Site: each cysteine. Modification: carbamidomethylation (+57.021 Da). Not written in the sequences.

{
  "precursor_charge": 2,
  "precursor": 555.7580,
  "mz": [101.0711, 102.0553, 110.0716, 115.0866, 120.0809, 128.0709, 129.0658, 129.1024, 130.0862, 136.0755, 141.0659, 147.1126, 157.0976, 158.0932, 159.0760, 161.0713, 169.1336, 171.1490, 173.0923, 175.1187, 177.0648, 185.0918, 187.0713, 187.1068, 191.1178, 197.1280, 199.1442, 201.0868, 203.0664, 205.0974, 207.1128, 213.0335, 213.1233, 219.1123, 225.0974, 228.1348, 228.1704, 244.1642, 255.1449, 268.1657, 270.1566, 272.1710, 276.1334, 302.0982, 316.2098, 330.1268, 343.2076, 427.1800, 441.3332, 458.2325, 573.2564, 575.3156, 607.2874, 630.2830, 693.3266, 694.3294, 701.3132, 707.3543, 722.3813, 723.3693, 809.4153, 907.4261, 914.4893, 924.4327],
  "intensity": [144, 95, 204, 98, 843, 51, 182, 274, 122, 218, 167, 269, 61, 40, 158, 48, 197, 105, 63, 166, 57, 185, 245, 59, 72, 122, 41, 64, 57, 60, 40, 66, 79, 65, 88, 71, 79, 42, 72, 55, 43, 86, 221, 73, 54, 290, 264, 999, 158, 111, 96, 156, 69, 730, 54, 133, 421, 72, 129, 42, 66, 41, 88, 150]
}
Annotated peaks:
147.1126  y1 +K
575.3156  y5
722.3813  y6 +F
809.4153  y7 +S
187.0713  b2 +AD
302.0982  b3 +D
129.1024  y1-H2O
130.0862  y1-NH3
228.1704  y2-H2O
159.0760  a2
101.0711  imm Q
120.0809  imm F
Candidate sequences:
1. ADDSFSNQVK 0.99
Modifications: none | Elemental formula: C46H71N13O19 | Calculated mass: 1109.4989 Da | Bonds covered: 5 of 9 | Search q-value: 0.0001 | Source protein: Serpin peptidase inhibitor, clade A (Alpha-1 antiproteinase, antitrypsin), member 10a precursor (serpina10a, A4IG87) | Location: 123-132 | Neutral mass: 1109.501 Da | Residues the ladder does not order: A1-D2, S6-V9

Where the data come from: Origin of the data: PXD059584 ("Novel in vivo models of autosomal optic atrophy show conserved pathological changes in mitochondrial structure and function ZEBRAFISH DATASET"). The analysed material came from Danio rerio. Sample details: material: larval heads. The proteins underwent trypsin digestion. The instrument used was Q Exactive. The peak lists were processed by MaxQuant, which moves fragments of known charge to their 1+ m/z.